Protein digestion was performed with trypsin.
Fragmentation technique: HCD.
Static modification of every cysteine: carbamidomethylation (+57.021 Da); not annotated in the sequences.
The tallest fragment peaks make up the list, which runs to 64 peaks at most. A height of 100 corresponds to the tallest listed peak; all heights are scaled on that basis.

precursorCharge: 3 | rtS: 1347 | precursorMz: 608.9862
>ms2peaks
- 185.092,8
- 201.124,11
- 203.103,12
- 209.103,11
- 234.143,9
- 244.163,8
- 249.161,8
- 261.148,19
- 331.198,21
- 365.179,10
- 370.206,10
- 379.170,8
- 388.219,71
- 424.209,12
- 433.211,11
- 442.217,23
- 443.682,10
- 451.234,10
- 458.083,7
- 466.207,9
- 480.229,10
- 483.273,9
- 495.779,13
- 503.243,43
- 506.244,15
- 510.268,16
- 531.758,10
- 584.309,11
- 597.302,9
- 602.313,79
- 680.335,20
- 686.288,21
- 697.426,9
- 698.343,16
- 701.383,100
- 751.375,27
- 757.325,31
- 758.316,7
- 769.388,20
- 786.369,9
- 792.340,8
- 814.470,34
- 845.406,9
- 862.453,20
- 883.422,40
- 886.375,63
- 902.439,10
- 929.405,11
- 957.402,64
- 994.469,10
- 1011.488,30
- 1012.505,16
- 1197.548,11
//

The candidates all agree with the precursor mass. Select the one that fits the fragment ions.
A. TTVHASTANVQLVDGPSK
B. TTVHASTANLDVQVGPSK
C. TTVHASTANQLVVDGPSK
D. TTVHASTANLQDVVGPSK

Answer: C (TTVHASTANQLVVDGPSK). Tally of matched b and y ions: 13 for A, 11 for B, 17 for C and 12 for D.

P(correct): 0.99
Marked peaks: y2 = 234.14, y3 = 331.20, y4 = 388.22, y5 = 503.24, y6 = 602.31, y7 = 701.38, y8 = 814.47, y17^2 = 862.45, b2 = 203.10, b5 = 510.27, b6 = 597.30, b7 = 698.34, b8 = 769.39, b9 = 883.42, b9^2 = 442.22, b10 = 1011.49, b10^2 = 506.24, y4-18 = 370.21, y6-18 = 584.31, b2-18 = 185.09, b7-18 = 680.34, b8-18 = 751.38, b9-18^2 = 433.21, b10-17 = 994.47, internal-TV = 201.12, internal-HA = 209.10